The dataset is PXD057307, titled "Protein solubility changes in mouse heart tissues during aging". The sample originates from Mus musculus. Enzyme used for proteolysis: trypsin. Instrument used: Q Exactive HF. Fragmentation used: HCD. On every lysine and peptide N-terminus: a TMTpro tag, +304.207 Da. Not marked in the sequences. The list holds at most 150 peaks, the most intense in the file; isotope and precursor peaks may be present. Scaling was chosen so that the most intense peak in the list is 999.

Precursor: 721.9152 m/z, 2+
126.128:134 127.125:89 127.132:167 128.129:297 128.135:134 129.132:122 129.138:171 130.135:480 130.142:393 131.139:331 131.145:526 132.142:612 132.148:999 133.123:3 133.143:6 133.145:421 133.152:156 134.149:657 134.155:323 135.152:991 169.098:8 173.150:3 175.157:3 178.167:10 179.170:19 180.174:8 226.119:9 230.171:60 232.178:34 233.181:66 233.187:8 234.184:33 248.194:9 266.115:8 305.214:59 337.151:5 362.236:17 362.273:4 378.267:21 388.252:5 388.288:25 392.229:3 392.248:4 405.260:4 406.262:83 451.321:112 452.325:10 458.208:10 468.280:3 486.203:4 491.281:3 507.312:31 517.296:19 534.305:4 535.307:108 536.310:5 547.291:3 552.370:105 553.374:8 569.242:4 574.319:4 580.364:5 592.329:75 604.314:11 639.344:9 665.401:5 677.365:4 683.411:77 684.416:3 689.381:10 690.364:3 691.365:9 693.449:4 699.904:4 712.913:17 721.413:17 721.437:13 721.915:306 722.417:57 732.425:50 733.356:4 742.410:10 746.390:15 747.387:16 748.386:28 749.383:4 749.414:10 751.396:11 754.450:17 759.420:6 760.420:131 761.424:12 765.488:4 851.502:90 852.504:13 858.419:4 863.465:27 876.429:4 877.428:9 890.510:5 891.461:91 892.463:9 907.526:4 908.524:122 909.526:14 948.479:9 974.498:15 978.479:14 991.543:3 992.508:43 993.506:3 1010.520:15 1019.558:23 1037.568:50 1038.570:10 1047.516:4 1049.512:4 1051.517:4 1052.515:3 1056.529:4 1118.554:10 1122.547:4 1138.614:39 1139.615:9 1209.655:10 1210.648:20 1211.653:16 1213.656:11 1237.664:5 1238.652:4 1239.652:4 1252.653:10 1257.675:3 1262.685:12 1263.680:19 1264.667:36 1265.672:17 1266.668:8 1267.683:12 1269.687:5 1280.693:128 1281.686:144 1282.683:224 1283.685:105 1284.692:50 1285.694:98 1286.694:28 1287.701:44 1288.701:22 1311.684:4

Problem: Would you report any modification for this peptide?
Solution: The answer is no.

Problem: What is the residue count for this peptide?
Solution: It contains 8 residues.

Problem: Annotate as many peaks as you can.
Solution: y1+ 451.321; y2+ 552.370; y3+ 683.411; y4+ 754.450; y5+ 851.502; y6+ 908.524; y7+ 1037.568; b1+ 406.262; b2+ 535.307; b3+ 592.329; b4+ 689.381; b5+ 760.420; b6+ 891.461; b7+ 992.508; y3-H2O+ 665.401; y6-H2O+ 890.510; y7-H2O+ 1019.558; b2-H2O+ 517.296; b3-H2O+ 574.319; b5-H2O+ 742.410; b7-H2O+ 974.498; a1+ 378.267; a2+ 507.312; a5+ 732.425; a6+ 863.465; precursor-H2O++ 712.913; precursor++ 721.915; int(PA) 169.098; int(GPA) 226.119; cleaved tag 305.214; reporter ion 126.128; reporter ion 127.125; reporter ion 127.132; reporter ion 128.129; reporter ion 128.135; reporter ion 129.132; reporter ion 129.138; reporter ion 130.135; reporter ion 130.142; reporter ion 131.139; reporter ion 131.145; reporter ion 132.142; reporter ion 132.148; reporter ion 133.143; reporter ion 133.145; reporter ion 133.152; reporter ion 134.149; reporter ion 134.155; reporter ion 135.152; y1+ iso1 452.325; b2+ iso1 536.310; y2+ iso1 553.374; y3+ iso1 684.416; precursor++ iso1 722.417; b5+ iso1 761.424; y5+ iso1 852.504; b6+ iso1 892.463; y6+ iso1 909.526; b7+ iso1 993.506; y7+ iso1 1038.570

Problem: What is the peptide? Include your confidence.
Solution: TEGPAMTK
Confidence: 0.99

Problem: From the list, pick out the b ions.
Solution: b1, b2, b3, b4, b5, b6 and b7.